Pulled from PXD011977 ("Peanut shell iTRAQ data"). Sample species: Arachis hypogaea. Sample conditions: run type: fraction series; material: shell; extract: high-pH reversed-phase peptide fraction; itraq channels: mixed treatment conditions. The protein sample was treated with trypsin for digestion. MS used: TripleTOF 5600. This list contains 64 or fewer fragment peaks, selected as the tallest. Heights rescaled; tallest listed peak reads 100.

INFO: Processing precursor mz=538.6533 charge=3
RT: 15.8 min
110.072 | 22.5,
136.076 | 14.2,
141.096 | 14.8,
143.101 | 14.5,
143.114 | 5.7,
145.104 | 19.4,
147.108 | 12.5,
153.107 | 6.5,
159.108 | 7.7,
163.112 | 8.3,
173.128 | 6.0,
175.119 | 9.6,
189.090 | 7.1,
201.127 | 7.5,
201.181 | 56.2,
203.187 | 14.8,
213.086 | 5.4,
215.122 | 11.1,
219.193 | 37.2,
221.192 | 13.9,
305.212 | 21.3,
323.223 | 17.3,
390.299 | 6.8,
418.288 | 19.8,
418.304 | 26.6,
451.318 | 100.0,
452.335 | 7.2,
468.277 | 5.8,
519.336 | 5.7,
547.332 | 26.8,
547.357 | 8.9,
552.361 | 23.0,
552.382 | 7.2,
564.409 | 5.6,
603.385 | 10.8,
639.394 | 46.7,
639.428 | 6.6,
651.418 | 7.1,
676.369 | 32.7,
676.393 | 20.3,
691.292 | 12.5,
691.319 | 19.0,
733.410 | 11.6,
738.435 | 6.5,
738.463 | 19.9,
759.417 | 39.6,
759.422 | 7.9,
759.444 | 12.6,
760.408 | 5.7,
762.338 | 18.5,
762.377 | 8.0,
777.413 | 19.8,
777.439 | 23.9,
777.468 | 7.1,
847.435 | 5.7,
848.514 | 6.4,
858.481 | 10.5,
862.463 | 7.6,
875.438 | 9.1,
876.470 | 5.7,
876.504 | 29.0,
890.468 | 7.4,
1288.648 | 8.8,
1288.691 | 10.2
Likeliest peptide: [iTRAQ8plex]-LEETVVSTK[iTRAQ8plex] [0.99]
Modifications: an iTRAQ 8-plex tag on the N-terminus and an iTRAQ 8-plex tag on K9
Chemical formula: C57[13C]14H124N16[15N]2O23
Share of listed intensity explained: 39%
Cleavages seen: 8 of 8
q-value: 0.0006
Source protein: t-SNARE coiled-coil homology domain-containing protein (Ahy_A01g004673, A0A445EWR8)
Location: 158-166
Species: Arachis hypogaea
Precursor neutral mass: 1612.938 Da
Labelled peaks:
110.072 | 22.5 (?),
136.076 | 14.2 (?),
141.096 | 14.8 (?),
143.101 | 14.5 (?),
143.114 | 5.7 (?),
145.104 | 19.4 (?),
147.108 | 12.5 (?),
153.107 | 6.5 (?),
159.108 | 7.7 (?),
163.112 | 8.3 (?),
173.128 | 6.0 (?),
175.119 | 9.6 (?),
189.090 | 7.1 (?),
201.127 | 7.5 (?),
201.181 | 56.2 (?),
203.187 | 14.8 (?),
213.086 | 5.4 (?),
215.122 | 11.1 (?),
219.193 | 37.2 (?),
221.192 | 13.9 (?),
305.212 | 21.3 (tag ion),
323.223 | 17.3 (?),
390.299 | 6.8 (a1),
418.288 | 19.8 (?),
418.304 | 26.6 (b1),
451.318 | 100.0 (y1),
452.335 | 7.2 (?),
468.277 | 5.8 (?),
519.336 | 5.7 (a2),
547.332 | 26.8 (b2),
547.357 | 8.9 (?),
552.361 | 23.0 (y2),
552.382 | 7.2 (?),
564.409 | 5.6 (?),
603.385 | 10.8 (?),
639.394 | 46.7 (y3),
639.428 | 6.6 (?),
651.418 | 7.1 (?),
676.369 | 32.7 (?),
676.393 | 20.3 (b3),
691.292 | 12.5 (?),
691.319 | 19.0 (?),
733.410 | 11.6 (?),
738.435 | 6.5 (?),
738.463 | 19.9 (y4),
759.417 | 39.6 (b4-18),
759.422 | 7.9 (?),
759.444 | 12.6 (?),
760.408 | 5.7 (?),
762.338 | 18.5 (?),
762.377 | 8.0 (?),
777.413 | 19.8 (?),
777.439 | 23.9 (b4),
777.468 | 7.1 (?),
847.435 | 5.7 (?),
848.514 | 6.4 (?),
858.481 | 10.5 (b5-18),
862.463 | 7.6 (?),
875.438 | 9.1 (?),
876.470 | 5.7 (?),
876.504 | 29.0 (b5),
890.468 | 7.4 (?),
1288.648 | 8.8 (?),
1288.691 | 10.2 (?)